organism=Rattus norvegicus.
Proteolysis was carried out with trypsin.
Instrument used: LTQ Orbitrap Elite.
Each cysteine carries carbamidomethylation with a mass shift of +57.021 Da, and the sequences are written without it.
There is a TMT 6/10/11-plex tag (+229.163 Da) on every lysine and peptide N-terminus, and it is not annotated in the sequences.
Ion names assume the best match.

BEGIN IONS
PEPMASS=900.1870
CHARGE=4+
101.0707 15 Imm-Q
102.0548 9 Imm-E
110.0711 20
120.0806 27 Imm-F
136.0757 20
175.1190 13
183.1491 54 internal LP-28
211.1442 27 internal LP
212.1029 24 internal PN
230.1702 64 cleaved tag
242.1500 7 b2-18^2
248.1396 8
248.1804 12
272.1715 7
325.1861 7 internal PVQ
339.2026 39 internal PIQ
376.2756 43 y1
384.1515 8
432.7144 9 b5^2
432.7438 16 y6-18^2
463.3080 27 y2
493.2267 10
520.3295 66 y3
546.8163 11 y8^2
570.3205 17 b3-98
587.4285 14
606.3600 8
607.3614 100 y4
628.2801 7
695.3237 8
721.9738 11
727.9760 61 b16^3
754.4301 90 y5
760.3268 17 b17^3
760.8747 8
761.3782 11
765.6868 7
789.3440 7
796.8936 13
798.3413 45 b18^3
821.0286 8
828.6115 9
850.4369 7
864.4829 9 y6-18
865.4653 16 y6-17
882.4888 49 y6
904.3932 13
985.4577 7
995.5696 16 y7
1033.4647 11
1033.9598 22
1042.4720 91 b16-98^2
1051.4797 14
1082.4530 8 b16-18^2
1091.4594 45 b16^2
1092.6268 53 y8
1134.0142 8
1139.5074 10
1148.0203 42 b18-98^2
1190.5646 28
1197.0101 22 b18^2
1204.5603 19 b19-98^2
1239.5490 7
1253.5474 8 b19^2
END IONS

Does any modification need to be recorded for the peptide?
Yes. Present: phosphorylation on S3.

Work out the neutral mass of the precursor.
It is 3596.719 Da, since (m/z − 1.00728) × 4 gives that value.

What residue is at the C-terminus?
Lysine (K)

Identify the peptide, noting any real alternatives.
DRS[Phospho]PVQSADREEEEEDPNLPIQFSGSK
Assignment confidence: 0.95

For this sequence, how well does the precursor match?
Expected m/z 900.1832; deviation +4.2 ppm.

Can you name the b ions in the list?
b5, b16, b17, b18 and b19.